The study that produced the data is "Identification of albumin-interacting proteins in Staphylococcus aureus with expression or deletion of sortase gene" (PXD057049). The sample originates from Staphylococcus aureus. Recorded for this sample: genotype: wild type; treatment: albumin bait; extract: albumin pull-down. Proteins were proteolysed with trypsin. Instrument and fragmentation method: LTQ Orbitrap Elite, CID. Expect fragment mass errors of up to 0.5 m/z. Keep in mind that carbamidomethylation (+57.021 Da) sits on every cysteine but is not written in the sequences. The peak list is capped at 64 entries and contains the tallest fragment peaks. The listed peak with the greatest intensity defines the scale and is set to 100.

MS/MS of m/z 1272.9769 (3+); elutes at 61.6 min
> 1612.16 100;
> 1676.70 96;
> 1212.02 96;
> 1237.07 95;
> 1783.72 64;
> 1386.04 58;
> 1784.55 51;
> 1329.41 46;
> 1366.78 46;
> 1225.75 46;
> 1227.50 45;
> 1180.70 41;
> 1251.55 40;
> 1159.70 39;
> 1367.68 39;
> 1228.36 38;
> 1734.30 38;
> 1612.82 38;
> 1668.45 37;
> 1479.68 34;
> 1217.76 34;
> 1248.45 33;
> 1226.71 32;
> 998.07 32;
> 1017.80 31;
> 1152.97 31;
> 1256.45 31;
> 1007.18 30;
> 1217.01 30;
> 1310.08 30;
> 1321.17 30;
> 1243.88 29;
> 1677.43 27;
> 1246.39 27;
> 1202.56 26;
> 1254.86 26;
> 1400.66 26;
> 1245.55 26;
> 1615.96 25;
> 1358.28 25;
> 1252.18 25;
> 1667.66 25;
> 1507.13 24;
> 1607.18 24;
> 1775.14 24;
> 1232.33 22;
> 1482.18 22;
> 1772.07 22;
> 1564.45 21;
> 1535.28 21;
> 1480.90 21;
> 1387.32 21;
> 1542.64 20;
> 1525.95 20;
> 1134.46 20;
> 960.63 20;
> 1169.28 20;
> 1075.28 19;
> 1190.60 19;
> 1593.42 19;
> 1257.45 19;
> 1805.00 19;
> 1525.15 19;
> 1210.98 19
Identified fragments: {"y8": 960.63, "y9 +G": 1017.80, "y10 +Y": 1180.70, "y12 +GE": 1366.78, "y17++": 1007.18, "y27+++": 1075.28, "y28++ +E": 1676.70, "y29++ +D": 1734.30, "y31+++ +LV": 1227.50, "b10": 1159.70, "b15": 1805.00, "b21++": 1254.86, "b23++ +EY": 1400.66, "y12 isotope": 1367.68}
Call: HLVDEPQNLIKQNCDQ[+0.9840]FEKLGEYGFQNALIVR
Estimated confidence: 0.35
Runners-up: HLVDEPQNLIKQN[+0.9840]CDQFEKLGEYGFQNALIVR (0.15); HLVDEPQNLIKQNCDQFEKLGEYGFQNALIVR at M+1 (0.15); HLVDEPQNLIKQ[+0.9840]NCDQFEKLGEYGFQNALIVR (0.10)
Observed mass: 3815.909 Da